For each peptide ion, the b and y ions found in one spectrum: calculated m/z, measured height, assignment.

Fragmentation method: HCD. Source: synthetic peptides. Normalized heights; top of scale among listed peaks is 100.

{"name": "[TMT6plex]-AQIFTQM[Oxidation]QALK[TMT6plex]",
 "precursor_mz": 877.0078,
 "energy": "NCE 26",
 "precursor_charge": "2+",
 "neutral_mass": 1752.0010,
 "peaks": [[301.207, 45, "b1"], [376.276, 100, "y1"], [429.266, 73, "b2"], [489.360, 40, "y2"], [532.802, 2, "y7(2+)"], [542.350, 80, "b3"], [560.397, 32, "y3"], [688.456, 26, "y4"], [689.418, 56, "b4"], [726.908, 4, "y10(2+)"], [790.466, 35, "b5"], [835.491, 18, "y5"], [918.525, 31, "b6"], [963.549, 13, "y6"], [1064.597, 28, "y7"], [1065.560, 15, "b7"], [1193.619, 10, "b8"], [1211.666, 35, "y8"], [1264.656, 15, "b9"], [1324.750, 12, "y9"], [1377.740, 19, "b10"], [1452.808, 12, "y10"]]}

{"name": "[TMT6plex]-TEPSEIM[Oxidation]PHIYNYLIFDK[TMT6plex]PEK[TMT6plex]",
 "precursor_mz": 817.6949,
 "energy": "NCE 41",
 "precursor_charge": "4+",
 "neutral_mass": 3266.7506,
 "peaks": [[331.218, 13, "b1"], [376.276, 38, "y1"], [460.260, 44, "b2"], [480.318, 82, "y4(2+)"], [505.318, 6, "y2"], [537.832, 6, "y5(2+)"], [557.313, 4, "b3"], [611.366, 12, "y6(2+)"], [634.313, 11, "b9(2+)"], [644.345, 13, "b4"], [667.908, 13, "y7(2+)"], [690.855, 3, "b10(2+)"], [724.450, 10, "y8(2+)"], [772.387, 7, "b11(2+)"], [773.388, 100, "b5"], [805.982, 11, "y9(2+)"], [863.003, 8, "y10(2+)"], [886.472, 42, "b6"], [944.535, 15, "y11(2+)"], [959.629, 16, "y4"], [1001.077, 6, "y12(2+)"], [1033.507, 23, "b7"], [1074.656, 5, "y5"], [1221.724, 9, "y6"], [1334.808, 5, "y7"]]}

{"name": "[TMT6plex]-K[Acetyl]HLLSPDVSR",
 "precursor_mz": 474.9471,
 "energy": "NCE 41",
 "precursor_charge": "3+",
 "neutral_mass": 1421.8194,
 "peaks": [[175.119, 20, "y1"], [262.151, 6, "y2"], [269.171, 46, "b2(2+)"], [287.153, 11, "y5(2+)"], [325.713, 10, "b3(2+)"], [361.219, 44, "y3"], [400.276, 54, "b1"], [425.771, 2, "b5(2+)"], [476.246, 17, "y4"], [537.335, 100, "b2"], [573.299, 30, "y5"], [650.419, 13, "b3"], [660.331, 32, "y6"], [763.503, 2, "b4"], [773.415, 15, "y7"], [886.499, 2, "y8"]]}

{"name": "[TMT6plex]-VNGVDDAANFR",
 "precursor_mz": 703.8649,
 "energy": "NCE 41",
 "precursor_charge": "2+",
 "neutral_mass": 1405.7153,
 "peaks": [[175.119, 34, "y1"], [322.187, 11, "y2"], [329.239, 24, "b1"], [436.230, 3, "y3"], [443.282, 14, "b2"], [500.303, 26, "b3"], [507.267, 7, "y4"], [578.305, 100, "y5"], [599.371, 13, "b4"], [693.331, 41, "y6"], [714.398, 21, "b5"], [808.358, 3, "y7"], [829.425, 60, "b6"], [900.462, 21, "b7"], [964.448, 7, "y9"], [971.500, 9, "b8"], [1078.491, 23, "y10"], [1085.542, 9, "b9"], [1232.611, 4, "b10"]]}

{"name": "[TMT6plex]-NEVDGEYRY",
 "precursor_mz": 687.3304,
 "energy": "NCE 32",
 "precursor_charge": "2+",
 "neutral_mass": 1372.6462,
 "peaks": [[182.081, 4, "y1"], [338.182, 18, "y2"], [344.213, 12, "b1"], [473.256, 33, "b2"], [501.246, 75, "y3"], [572.324, 21, "b3"], [596.793, 36, "b8(2+)"], [744.373, 19, "b5"], [802.337, 11, "y6"], [873.415, 100, "b6"], [901.405, 18, "y7"], [1030.448, 11, "y8"], [1036.479, 17, "b7"]]}

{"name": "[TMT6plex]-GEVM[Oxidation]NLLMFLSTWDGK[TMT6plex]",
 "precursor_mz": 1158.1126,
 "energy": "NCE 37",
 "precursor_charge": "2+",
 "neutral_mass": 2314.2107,
 "peaks": [[287.192, 9, "b1"], [376.276, 28, "y1"], [416.234, 46, "b2"], [433.297, 100, "y2"], [515.303, 26, "b3"], [548.324, 19, "y3"], [662.338, 4, "b4"], [734.403, 17, "y4"], [776.381, 9, "b5"], [835.451, 13, "y5"], [889.465, 10, "b6"], [922.483, 22, "y6"], [1002.549, 9, "b7"], [1035.567, 12, "y7"], [1133.590, 5, "b8"], [1182.636, 14, "y8"], [1280.658, 3, "b9"], [1313.676, 12, "y9"], [1426.760, 7, "y10"], [1480.774, 4, "b11"]]}

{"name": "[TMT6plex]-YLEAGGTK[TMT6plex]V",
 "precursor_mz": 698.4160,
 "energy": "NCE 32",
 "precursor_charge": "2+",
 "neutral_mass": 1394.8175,
 "peaks": [[393.234, 100, "b1"], [475.344, 16, "y2"], [506.318, 62, "b2"], [576.392, 9, "y3"], [633.413, 22, "y4"], [635.360, 89, "b3"], [639.877, 64, "b8(2+)"], [690.435, 72, "y5"], [706.397, 52, "b4"], [761.472, 72, "y6"], [763.419, 16, "b5"], [820.440, 8, "b6"], [890.514, 52, "y7"], [921.488, 12, "b7"], [1003.599, 65, "y8"]]}

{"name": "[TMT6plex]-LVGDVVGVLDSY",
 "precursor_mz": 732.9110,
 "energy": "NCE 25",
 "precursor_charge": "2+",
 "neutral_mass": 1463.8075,
 "peaks": [[182.081, 24, "y1"], [269.113, 73, "y2"], [343.254, 2, "b1"], [384.140, 20, "y3"], [442.323, 5, "b2"], [497.224, 28, "y4"], [596.293, 3, "y5"], [614.371, 15, "b4"], [653.314, 9, "y6"], [713.440, 44, "b5"], [752.383, 6, "y7"], [812.508, 76, "b6"], [869.529, 98, "b7"], [968.598, 100, "b8"], [1081.682, 28, "b9"], [1196.709, 17, "b10"]]}

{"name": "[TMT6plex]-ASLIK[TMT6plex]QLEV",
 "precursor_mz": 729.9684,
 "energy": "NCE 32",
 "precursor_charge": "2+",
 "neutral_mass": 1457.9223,
 "peaks": [[301.207, 22, "b1"], [388.239, 11, "b2"], [486.336, 22, "b5(2+)"], [501.323, 16, "b3"], [550.366, 47, "b6(2+)"], [606.908, 62, "b7(2+)"], [614.407, 16, "b4"], [671.429, 100, "b8(2+)"], [845.529, 15, "y5"], [958.613, 8, "y6"], [971.665, 3, "b5"], [1071.698, 3, "y7"], [1099.724, 1, "b6"], [1158.729, 13, "y8"]]}

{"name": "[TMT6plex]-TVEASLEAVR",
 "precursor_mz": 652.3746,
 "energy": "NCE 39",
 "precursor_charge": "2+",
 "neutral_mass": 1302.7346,
 "peaks": [[175.119, 100, "y1"], [274.187, 9, "y2"], [331.218, 52, "b1"], [345.224, 58, "y3"], [430.286, 22, "b2"], [474.267, 5, "y4"], [559.329, 36, "b3"], [587.351, 6, "y5"], [630.366, 54, "b4"], [674.383, 12, "y6"], [717.398, 70, "b5"], [745.420, 42, "y7"], [830.482, 34, "b6"], [874.463, 28, "y8"], [959.525, 54, "b7"], [973.531, 34, "y9"], [1030.562, 37, "b8"]]}

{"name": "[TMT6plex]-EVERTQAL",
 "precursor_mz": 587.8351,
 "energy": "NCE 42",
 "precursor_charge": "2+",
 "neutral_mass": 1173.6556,
 "peaks": [[132.102, 14, "y1"], [203.139, 7, "y2"], [359.213, 26, "b1"], [372.216, 12, "b4(2+)"], [422.740, 3, "b5(2+)"], [458.281, 28, "b2"], [486.769, 9, "b6(2+)"], [522.288, 4, "b7(2+)"], [587.324, 32, "b3"], [588.346, 100, "y5"], [717.389, 4, "y6"], [816.457, 17, "y7"], [844.473, 5, "b5"], [972.531, 2, "b6"]]}

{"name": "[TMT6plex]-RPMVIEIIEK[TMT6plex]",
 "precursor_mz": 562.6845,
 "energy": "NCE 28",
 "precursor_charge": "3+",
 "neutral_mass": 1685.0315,
 "peaks": [[376.276, 33, "y1"], [413.762, 22, "b5(2+)"], [478.283, 89, "b6(2+)"], [505.318, 78, "y2"], [534.826, 100, "b7(2+)"], [591.367, 67, "b8(2+)"], [618.402, 56, "y3"], [655.889, 22, "b9(2+)"], [731.486, 22, "y4"], [955.560, 11, "b6"]]}

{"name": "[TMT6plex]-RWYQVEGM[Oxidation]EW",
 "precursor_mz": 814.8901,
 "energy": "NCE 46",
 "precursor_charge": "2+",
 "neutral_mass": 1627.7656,
 "peaks": [[205.097, 51, "y1"], [386.271, 92, "b1"], [481.774, 28, "b5(2+)"], [546.295, 48, "b6(2+)"], [572.351, 20, "b2"], [574.806, 33, "b7(2+)"], [735.414, 100, "b3"], [863.473, 95, "b4"], [962.541, 13, "b5"], [1091.583, 36, "b6"], [1148.605, 30, "b7"]]}